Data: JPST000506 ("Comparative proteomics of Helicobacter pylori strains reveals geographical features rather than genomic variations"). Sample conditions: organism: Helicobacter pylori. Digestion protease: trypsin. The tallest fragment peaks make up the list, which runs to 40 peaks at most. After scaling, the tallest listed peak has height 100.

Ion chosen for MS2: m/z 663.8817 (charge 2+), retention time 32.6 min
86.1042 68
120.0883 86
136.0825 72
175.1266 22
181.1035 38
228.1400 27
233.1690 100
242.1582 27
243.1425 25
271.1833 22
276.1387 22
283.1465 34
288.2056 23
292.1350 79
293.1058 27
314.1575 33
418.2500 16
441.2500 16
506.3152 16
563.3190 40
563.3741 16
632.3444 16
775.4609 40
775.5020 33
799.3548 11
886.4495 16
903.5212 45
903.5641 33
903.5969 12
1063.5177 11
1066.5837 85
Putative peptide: LFYQLVGAFLR
Match confidence: 90%
Chemical formula: C66H99N15O14 | Precursor mass error: -0.6 ppm | Matched intensity: 25% | Bond coverage: 4 of 10 | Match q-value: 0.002 | Order not shown by the fragments: L1-F2, Y3-V6, A8-F9, L10-R11
Ion assignments: y2 at 288.21; y4 at 506.32; y5 at 563.32; y9 at 1066.58; y3-NH3 at 418.25; a2 at 233.17